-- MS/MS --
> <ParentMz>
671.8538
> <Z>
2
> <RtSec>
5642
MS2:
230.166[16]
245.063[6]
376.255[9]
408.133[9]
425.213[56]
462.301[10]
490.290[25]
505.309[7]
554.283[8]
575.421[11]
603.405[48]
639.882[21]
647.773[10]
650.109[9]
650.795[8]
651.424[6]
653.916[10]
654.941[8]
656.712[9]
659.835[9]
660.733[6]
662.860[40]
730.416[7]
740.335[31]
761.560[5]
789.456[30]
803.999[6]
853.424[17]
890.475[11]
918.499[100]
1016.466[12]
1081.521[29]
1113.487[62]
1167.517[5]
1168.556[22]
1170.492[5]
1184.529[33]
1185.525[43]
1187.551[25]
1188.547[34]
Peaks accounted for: y3 +YSR = 425.21, y5 +WE = 740.34, y6 +I = 853.42, y7 +Y = 1016.47, b2 +[TMT6plex]-PY = 490.29, b4 +IW = 789.46, b5 +E = 918.50, b6 +Y = 1081.52, b7 +S = 1168.56, a2 = 462.30, prec-H2O²⁺ = 662.86, cleaved tag = 230.17
Possible sequences: {"[TMT6plex]-PYIWEYSR": "99%"}
Molecular formula: C62[13C]4H92N13[15N]O16
Precursor mass error: +0.8 ppm
Intensity explained: 47%
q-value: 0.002

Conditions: In terms of species, the sample is from Homo sapiens. Conditions of this sample: run type: fraction series; strain: Jurkat; material: cells; health: T-cell acute lymphoblastic leukemia cell line; time: 4 hours; tmt channels: vehicle (DMSO) x3, ALV1 1 µM, ALV2 1 µM; fraction: 6. The digesting enzyme was trypsin. Acquisition details: instrument Orbitrap Fusion Lumos, fragmentation CID.